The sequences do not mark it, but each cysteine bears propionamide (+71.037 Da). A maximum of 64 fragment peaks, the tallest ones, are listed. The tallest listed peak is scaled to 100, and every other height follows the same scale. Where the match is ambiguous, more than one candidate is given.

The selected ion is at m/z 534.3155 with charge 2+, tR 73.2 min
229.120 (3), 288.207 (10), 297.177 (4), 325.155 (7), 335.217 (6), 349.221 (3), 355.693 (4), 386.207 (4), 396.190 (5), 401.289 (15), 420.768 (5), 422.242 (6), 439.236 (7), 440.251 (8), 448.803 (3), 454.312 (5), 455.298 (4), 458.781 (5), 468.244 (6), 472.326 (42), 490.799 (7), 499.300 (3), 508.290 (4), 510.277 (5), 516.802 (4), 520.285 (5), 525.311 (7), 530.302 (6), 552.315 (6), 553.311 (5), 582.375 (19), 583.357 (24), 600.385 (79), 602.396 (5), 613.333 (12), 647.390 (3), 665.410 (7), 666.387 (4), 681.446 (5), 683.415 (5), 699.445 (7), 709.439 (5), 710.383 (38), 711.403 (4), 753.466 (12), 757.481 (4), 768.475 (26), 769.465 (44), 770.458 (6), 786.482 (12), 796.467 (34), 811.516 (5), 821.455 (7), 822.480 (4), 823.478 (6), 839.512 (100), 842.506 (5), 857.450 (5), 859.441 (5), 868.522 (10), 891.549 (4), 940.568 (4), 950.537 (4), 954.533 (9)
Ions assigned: 229.120 -> b2, 288.207 -> y2, 401.289 -> y3, 440.251 -> a5, 454.312 -> y4-H2O, 455.298 -> y4-NH3, 468.244 -> b5, 472.326 -> y4, 525.311 -> prec-H2O++, 583.357 -> y5-NH3, 600.385 -> y5, 768.475 -> y7, 822.480 -> y8-NH3, 839.512 -> y8
Top hit: DLAS(-h2o)VQALLR
Estimated probability: 80%

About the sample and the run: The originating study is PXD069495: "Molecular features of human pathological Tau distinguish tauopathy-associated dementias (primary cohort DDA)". Taxon: Homo sapiens. Conditions of this sample: material: cerebral cortex; clinical group: chronic traumatic encephalopathy; extract: sarkosyl-insoluble fraction. Cleavage enzyme: trypsin. MS/MS acquired on timsTOF Pro.